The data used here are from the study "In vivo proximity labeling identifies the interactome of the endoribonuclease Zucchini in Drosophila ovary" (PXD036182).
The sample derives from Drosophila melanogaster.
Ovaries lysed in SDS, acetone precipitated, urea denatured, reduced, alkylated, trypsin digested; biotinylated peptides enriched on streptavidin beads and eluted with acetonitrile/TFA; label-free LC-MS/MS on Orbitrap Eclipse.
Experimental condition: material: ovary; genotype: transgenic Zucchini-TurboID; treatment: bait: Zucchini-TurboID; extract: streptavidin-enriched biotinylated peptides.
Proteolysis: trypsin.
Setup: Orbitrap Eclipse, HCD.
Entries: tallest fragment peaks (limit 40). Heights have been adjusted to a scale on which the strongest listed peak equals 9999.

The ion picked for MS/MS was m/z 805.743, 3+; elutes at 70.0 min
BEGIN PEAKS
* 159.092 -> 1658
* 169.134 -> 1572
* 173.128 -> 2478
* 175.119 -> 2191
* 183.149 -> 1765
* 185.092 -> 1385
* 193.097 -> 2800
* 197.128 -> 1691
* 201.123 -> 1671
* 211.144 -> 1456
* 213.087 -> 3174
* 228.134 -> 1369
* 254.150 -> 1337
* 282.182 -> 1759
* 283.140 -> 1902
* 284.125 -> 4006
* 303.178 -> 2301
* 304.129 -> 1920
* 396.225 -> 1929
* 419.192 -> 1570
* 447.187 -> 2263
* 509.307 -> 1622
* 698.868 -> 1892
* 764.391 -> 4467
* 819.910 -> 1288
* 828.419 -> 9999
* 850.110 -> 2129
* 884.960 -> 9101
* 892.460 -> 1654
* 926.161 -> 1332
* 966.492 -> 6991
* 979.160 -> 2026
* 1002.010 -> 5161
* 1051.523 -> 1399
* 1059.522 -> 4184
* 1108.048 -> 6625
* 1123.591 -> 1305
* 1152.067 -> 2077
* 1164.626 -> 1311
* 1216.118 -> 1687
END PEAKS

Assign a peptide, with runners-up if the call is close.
{"ISPDAYIQMALQLAYYRDAGR": 0.99}

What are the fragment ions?
828.419 (y(14) 2+), 884.960 (y(15) 2+), 966.492 (y(16) 2+), 1108.048 (y(19) 2+), 1002.010 (y(17) 2+), 764.391 (y(13) 2+), 1059.522 (y(18) 2+), 284.125 (int. PDA), 213.087 (int. PD), 173.128 (a(2)), 303.178 (y(3)), 447.187 (int. PDAY), 175.119 (y(1)), 698.868 (y(12) 2+), 201.123 (b(2)), 185.092 (int. SP), 819.910 (y(14)-NH3 2+)

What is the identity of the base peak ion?
m/z 828.419, ion y(14) 2+, the last 14 residues (QMALQLAYYRDAGR), charge 2+.